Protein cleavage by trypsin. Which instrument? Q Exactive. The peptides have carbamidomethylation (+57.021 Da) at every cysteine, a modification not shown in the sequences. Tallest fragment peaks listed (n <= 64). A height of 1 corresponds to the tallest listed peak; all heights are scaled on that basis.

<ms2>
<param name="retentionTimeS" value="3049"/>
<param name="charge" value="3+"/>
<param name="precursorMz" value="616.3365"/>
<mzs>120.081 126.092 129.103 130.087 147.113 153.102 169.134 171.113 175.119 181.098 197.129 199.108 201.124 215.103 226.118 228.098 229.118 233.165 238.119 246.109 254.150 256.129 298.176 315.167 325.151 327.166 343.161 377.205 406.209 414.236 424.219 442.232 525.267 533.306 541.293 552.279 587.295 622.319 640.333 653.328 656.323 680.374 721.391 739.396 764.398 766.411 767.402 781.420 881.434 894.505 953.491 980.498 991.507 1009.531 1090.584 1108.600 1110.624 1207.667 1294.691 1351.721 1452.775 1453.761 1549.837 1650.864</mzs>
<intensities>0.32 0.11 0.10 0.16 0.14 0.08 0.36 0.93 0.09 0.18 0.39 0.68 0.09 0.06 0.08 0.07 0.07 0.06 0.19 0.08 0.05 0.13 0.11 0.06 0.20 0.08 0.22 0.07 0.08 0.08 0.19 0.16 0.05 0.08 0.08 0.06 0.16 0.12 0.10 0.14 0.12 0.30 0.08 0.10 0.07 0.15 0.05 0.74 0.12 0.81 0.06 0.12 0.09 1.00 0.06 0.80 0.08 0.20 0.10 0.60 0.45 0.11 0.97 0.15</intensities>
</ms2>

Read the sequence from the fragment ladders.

Precursor record: m/z 616.3365 | charge 3+ | neutral mass 1845.988 Da.

y ladder from the C-terminus, baseline water + proton = 19.018:
y1 147.113: +128.095 = K
y3 377.205: +230.092 = possibly E + T, or M + V (order not shown)
y4 533.306: +156.101 = R
y5 680.374: +147.068 = F
y6 781.420: +101.046 = T
y7 894.505: +113.085 = L/I
y8 1009.531: +115.026 = D
y9 1108.600: +99.069 = V
y10 1207.667: +99.067 = V
y11 1294.691: +87.024 = S
y12 1351.721: +57.030 = G
y13 1452.775: +101.054 = T
y14 1549.837: +97.062 = P
Subtracting the last y ion from MH+: 297.16 = an unassigned stretch

For the b series, read from the N-terminus and start from a proton (1.007):
b2 197.129: +196.122 = possibly P + V (order not shown)
b3 298.176: +101.047 = T
b ion 640.333: +342.157 = an unassigned stretch
b ion 739.396: +99.063 = V
b ion 953.491: +214.095 = possibly D + V (order not shown)

The steps fix <gap 196.122>TPTGSVVDLTFR<gap 230.092>K, where a mass stands for residues that they leave open. L = Leu or Ile.

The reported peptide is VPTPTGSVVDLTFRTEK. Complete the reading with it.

- VP: calculated 196.121, observed 196.122
- TE: calculated 230.090, observed 230.092
The peptide's calculated mass is 1845.984 Da.

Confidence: 99%
Annotation:
120.08,imm(F)
129.10,y1-H2O
130.09,y1-NH3
147.11,y1
169.13,a2
171.11,internal PT-CO
181.10,internal PT-H2O
197.13,b2
199.11,internal PT
201.12,internal DL-CO
215.10,internal VD
228.10,internal TGS-H2O
229.12,internal DL
238.12,internal PTG-H2O
246.11,internal TGS
256.13,internal PTG
298.18,b3
343.16,internal PTGS
377.21,y3
442.23,internal PTGSV
533.31,y4
622.32,b7-H2O
640.33,b7
680.37,y5
721.39,b8-H2O
739.40,b8
764.40,y6-NH3
766.41,y14-H2O²⁺
781.42,y6
894.51,y7
953.49,b10
1009.53,y8
1090.58,y9-H2O
1108.60,y9
1207.67,y10
1294.69,y11
1351.72,y12
1452.78,y13
1453.76,b14-NH3
1549.84,y14
1650.86,y15